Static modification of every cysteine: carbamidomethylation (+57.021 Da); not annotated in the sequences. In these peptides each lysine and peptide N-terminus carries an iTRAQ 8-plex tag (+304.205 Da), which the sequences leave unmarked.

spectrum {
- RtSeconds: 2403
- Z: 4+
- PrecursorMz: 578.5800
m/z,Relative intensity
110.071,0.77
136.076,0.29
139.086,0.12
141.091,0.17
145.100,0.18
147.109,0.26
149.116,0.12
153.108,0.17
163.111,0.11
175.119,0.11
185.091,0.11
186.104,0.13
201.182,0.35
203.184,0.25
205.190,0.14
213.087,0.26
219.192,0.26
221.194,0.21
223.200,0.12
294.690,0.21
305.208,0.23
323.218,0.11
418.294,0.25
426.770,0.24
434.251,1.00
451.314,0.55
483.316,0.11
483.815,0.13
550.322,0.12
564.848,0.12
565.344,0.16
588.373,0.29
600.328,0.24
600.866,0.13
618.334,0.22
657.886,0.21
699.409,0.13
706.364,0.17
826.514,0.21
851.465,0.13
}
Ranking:
#1 EPSFPDVQHGVLIHK	0.90
Modified residues: only the fixed ones
Formula: C92[13C]14H167N27[15N]2O28
Precursor error: -1.6 ppm
Bond coverage: 5 of 14
Neutral mass: 2310.291 Da
Order not shown by the fragments: P2-S3, F4-G10, V11-I13
Interpreted peaks: b1+ = 434.25, H immonium = 110.07, y1+ = 451.31, y2+ = 588.37, b3-H2O+ = 600.33, y5+++ = 305.21, b3+ = 618.33, y2++ = 294.69

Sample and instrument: Source organism: Capra hircus. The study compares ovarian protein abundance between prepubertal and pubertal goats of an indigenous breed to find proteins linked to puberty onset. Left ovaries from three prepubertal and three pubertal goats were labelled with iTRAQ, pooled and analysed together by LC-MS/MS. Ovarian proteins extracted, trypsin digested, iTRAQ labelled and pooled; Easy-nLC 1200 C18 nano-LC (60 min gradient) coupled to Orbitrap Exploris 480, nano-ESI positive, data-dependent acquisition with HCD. Recorded for this sample: strain: Anhui white goat; material: ovary; itraq mix: prepubertal and pubertal ovaries. The digest was prepared with trypsin.